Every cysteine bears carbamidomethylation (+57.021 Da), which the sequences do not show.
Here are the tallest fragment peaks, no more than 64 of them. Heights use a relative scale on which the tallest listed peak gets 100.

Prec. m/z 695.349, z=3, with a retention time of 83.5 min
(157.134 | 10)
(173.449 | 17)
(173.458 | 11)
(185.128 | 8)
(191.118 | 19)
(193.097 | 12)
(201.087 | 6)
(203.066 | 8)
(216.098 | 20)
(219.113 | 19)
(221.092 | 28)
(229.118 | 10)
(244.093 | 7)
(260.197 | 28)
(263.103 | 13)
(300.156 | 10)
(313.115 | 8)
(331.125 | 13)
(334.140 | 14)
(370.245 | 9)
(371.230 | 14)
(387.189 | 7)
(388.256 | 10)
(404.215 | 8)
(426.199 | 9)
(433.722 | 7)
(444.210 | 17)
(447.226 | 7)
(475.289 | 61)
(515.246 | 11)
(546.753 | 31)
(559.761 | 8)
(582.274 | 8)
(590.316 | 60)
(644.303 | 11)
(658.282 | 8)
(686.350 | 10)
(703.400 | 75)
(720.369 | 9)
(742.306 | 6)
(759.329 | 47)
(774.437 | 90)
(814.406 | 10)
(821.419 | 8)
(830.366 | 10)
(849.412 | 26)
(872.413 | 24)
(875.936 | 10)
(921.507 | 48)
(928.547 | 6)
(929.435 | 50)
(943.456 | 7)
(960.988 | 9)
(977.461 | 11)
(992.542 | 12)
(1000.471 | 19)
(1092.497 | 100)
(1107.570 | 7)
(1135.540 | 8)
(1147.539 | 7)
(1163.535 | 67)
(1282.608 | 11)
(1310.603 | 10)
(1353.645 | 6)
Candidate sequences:
1) YGITREEQDAFALDSQLK (secure, 99%)
Modifications: none
Matched intensity: 75%
Cleavages seen: 14 of 17
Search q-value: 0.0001
Measured neutral mass: 2083.025 Da
Assigned peaks:
1092.497: b9
774.437: y7
703.400: y6
1163.535: b10
475.289: y4
590.316: y5
921.507: y8
546.753: b9²⁺
221.092: b2
260.197: y2
849.412: b7
216.098: int SQ
219.113: int AF
191.118: int AF-CO
444.210: int LDSQ
371.230: y3-NH3
334.140: int DAF
331.125: int DSQ
193.097: a2
992.542: y9
1282.608: a11
977.461: b8
300.156: int ALD
1310.603: b11
388.256: y3
229.118: int LD
875.936: y15²⁺
157.134: int AL-CO
960.988: y17²⁺
720.369: b6
370.245: y3-H2O
582.274: b10²⁺
313.115: int DSQ-H2O
1135.540: a10
185.128: int AL
203.066: int DS
821.419: a7
1107.570: y10
447.226: int FALD
387.189: int ALDS
244.093: int QD

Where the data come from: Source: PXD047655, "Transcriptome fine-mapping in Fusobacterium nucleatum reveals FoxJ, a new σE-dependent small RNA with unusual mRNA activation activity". Sample species: Fusobacterium nucleatum subsp. nucleatum ATCC 23726. The proteins underwent trypsin digestion. Spectra were acquired by HCD fragmentation; the instrument was Orbitrap Fusion.